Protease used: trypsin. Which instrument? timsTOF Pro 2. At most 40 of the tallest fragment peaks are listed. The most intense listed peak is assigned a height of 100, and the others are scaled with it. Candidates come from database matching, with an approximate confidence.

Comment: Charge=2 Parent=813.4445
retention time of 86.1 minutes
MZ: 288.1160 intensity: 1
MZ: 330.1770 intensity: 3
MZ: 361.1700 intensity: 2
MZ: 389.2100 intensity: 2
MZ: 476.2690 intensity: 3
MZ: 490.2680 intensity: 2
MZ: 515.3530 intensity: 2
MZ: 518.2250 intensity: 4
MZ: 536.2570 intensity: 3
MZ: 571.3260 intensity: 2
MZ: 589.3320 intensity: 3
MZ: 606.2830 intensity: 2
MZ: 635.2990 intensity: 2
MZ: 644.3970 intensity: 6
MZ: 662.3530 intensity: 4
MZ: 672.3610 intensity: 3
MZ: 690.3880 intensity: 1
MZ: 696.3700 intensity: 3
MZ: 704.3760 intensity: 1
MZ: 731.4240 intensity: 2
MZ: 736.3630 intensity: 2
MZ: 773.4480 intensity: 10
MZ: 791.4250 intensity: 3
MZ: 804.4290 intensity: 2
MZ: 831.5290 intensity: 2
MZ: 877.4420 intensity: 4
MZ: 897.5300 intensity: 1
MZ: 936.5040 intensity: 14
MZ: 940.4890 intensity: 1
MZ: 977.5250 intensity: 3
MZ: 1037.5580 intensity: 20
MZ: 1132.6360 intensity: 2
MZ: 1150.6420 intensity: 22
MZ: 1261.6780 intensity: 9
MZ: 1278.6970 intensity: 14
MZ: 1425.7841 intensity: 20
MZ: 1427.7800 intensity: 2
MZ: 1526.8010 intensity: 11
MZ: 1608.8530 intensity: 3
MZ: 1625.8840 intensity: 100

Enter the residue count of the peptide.
Its length is 13 residues.

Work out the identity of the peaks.
m/z 644.3970: y5
m/z 773.4480: y6 +E
m/z 936.5040: y7 +Y
m/z 1037.5580: y8 +T
m/z 1150.6420: y9 +L
m/z 1278.6970: y10 +Q
m/z 1425.7841: y11 +F
m/z 1526.8010: y12 +T
m/z 589.3320: b5
m/z 690.3880: b6 +T
m/z 1132.6360: y9-18
m/z 1261.6780: y10-17
m/z 704.3760: y11-18^2+
m/z 330.1770: b3-18
m/z 571.3260: b5-18
m/z 672.3610: b6-18
m/z 804.4290: parent-18^2+
m/z 1625.8840: parent

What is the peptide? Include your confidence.
VTFQLTYEEVLKR
ID confidence: near certain, 99%
Other candidates: nothing close

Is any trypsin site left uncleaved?
1, after K12.